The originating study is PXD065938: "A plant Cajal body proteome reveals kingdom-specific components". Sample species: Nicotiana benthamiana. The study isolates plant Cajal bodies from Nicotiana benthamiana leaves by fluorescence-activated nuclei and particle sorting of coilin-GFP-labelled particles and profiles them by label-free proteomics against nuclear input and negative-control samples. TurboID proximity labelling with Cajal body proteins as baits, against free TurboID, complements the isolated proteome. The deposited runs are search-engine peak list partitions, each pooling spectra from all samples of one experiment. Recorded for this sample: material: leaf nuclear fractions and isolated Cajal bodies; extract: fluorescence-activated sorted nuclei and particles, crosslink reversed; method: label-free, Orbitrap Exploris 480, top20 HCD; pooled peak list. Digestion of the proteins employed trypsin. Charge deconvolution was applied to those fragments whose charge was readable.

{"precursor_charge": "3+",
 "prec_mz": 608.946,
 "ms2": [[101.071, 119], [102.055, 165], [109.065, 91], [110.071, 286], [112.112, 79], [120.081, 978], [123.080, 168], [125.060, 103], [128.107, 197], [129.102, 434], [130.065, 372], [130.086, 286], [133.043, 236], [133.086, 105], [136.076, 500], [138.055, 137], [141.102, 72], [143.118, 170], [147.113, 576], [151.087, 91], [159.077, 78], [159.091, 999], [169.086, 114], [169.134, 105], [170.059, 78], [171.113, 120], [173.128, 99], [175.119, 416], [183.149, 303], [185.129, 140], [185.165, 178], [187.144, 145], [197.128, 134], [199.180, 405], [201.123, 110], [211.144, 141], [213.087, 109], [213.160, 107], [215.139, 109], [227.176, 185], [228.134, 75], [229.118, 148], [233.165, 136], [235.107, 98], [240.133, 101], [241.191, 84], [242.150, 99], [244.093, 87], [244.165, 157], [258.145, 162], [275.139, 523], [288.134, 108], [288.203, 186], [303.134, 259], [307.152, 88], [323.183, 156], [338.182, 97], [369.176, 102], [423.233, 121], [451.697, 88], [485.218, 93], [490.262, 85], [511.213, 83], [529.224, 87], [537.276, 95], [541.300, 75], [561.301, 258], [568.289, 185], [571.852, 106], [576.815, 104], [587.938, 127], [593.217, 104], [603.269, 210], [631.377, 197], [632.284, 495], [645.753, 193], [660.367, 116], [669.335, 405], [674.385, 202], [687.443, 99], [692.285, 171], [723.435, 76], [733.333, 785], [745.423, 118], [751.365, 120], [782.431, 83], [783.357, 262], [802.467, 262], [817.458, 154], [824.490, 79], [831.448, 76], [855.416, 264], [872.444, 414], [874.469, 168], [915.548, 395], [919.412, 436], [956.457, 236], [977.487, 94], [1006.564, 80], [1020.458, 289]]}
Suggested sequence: QDAVDYLTWTFM[+15.9949]YR (moderate, 65%) or QDAVDYLTWTYMYR (very low, 30%)
Observed mass: 1823.816 Da
Ion assignments (top candidate):
m/z 101.071: a1
m/z 120.081: Imm-F
m/z 136.076: Imm-Y
m/z 159.091: Imm-W
m/z 175.119: y1
m/z 244.093: b2
m/z 338.182: y2
m/z 451.697: y6-17^2+
m/z 485.218: y3
m/z 511.213: b5-18
m/z 529.224: b5
m/z 568.289: y4-64
m/z 603.269: parent-17^3+
m/z 632.284: y4
m/z 669.335: y5-64
m/z 692.285: b6
m/z 733.333: y5
m/z 855.416: y6-64
m/z 919.412: y6
m/z 956.457: y7-64
m/z 1020.458: y7